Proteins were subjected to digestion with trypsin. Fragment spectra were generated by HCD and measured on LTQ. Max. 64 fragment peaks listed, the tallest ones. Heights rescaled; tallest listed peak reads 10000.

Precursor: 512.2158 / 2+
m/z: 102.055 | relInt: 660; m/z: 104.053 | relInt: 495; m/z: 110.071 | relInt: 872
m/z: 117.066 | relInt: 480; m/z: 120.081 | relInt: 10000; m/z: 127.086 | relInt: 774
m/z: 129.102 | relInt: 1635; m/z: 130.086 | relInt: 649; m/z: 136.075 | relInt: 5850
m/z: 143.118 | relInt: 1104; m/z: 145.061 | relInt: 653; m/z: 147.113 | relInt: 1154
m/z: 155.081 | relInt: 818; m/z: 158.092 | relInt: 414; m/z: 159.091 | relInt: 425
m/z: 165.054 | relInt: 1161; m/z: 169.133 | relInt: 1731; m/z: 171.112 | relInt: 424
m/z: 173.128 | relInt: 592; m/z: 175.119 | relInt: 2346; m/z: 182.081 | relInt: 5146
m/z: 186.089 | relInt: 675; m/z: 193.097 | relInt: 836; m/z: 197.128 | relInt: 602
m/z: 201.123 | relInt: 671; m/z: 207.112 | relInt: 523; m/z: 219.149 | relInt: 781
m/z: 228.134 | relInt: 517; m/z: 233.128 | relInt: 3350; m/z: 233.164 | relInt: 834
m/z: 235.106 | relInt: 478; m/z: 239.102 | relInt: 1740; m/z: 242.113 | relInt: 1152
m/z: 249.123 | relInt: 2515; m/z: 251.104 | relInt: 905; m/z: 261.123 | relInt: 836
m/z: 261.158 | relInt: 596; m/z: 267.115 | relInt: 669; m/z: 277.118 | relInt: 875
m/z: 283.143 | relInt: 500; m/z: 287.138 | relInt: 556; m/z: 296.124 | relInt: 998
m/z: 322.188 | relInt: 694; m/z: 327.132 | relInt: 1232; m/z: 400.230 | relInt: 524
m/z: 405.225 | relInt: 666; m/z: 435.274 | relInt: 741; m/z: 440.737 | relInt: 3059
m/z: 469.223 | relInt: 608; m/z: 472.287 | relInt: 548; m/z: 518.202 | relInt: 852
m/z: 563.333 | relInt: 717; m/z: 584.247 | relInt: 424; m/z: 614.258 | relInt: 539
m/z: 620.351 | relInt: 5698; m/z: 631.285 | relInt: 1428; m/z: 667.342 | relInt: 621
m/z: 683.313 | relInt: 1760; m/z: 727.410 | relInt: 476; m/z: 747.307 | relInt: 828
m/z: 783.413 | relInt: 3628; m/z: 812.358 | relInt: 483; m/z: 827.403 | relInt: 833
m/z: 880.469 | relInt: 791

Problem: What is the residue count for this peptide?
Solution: Residue count: 7.

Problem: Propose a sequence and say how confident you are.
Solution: FEYDFM[Oxidation]R
Estimated confidence: 95%

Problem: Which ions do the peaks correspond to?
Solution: E immonium at 102.055, M immonium at 104.053, F immonium at 120.081, Y immonium at 136.075, y1-NH3 at 158.092, y1 at 175.119, a2 at 249.123, b2 at 277.118, y3-CH4SO at 405.225, y3 at 469.223, y4 at 584.247, y5-CH4SO at 683.313, y5 at 747.307, y6-CH4SO at 812.358

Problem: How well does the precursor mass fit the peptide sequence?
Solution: The deviation from the calculated m/z of 512.2157 is +0.3 ppm.

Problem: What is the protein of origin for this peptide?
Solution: Ubiquitin C-terminal hydrolase 12 (UBP12, Q9FPT1), residues 395 to 401 (shared; other genes: 6).

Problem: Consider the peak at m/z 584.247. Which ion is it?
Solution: At m/z 584.247: y4, corresponding to the last 4 residues (DFMR), charge 1+.

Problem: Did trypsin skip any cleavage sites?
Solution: No missed cleavages.